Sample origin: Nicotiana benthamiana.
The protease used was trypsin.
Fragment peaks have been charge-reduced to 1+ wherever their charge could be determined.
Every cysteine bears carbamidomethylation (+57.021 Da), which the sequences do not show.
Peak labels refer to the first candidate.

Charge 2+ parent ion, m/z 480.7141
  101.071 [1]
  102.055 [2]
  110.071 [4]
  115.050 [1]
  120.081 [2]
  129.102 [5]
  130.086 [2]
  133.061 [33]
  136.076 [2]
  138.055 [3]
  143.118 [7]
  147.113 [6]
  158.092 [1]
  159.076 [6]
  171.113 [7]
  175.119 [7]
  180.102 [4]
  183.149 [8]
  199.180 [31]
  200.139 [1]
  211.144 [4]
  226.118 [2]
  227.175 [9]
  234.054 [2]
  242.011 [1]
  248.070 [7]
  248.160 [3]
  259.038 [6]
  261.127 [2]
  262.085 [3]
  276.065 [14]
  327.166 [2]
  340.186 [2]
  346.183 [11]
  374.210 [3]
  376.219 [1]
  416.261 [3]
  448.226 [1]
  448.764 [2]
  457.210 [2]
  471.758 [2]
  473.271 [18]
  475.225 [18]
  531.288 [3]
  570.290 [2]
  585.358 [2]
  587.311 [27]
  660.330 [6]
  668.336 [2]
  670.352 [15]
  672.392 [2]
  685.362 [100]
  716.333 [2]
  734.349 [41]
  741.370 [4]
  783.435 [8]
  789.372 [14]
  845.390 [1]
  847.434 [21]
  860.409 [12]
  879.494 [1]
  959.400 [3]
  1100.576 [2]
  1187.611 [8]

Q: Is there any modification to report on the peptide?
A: No, none to report.

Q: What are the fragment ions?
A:
mz,ion
175.12,y1
346.18,y4
475.23,y5
685.36,y7
845.39,y8
276.07,b2
158.09,y1-NH3
457.21,y5-H2O
668.34,y7-NH3
248.07,a2
340.19,int PLE
102.06,imm E

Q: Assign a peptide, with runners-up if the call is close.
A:
1. DCPLEGGGR 0.99

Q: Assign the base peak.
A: m/z 685.362 is due to y7, that is, the last 7 residues (PLEGGGR), charge 1+.

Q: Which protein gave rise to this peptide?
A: Glycine-rich RNA-binding protein GRP1A-like isoform X1 (LOC104239661, A0A1U7Y1I7, Nicotiana sylvestris), residues 133 to 141 (not unique: other genes encoding it, 4).